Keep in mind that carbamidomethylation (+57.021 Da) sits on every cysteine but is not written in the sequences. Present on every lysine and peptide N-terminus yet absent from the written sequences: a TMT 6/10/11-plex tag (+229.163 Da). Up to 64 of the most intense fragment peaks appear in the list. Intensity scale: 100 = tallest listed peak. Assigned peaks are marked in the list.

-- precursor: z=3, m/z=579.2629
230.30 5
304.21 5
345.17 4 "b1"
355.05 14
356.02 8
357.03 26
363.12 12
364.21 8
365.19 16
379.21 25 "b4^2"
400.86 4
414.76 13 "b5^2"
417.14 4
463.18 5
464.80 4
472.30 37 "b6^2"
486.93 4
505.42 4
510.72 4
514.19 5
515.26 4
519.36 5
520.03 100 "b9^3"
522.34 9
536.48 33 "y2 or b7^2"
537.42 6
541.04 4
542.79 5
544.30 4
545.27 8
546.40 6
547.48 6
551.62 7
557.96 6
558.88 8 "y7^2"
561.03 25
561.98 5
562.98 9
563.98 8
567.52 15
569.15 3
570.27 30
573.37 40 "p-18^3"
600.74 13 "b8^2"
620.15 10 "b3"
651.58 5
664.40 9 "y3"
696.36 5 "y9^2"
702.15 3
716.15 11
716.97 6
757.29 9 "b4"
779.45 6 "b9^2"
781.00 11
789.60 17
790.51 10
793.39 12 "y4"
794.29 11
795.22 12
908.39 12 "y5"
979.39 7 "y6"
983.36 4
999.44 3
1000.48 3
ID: DCDHADEQKC
Probability: 99%
Modifications: only the fixed ones | Calculated mass: 1734.7707 Da | Precursor mass error: -2.2 ppm | Matched intensity: 47% | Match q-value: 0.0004 | Observed mass: 1734.767 Da | Stretches of unproven order: C2-D3

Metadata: Origin (species): Rattus norvegicus. The sample: strain: Han Wistar (RjHan:WI); time: 12 weeks on diet; diet: CDAA and CSAA animals mixed in one TMT plex. The protease used was trypsin. Setup: Orbitrap Fusion Lumos, CID. Fragment tolerance: 0.5 m/z.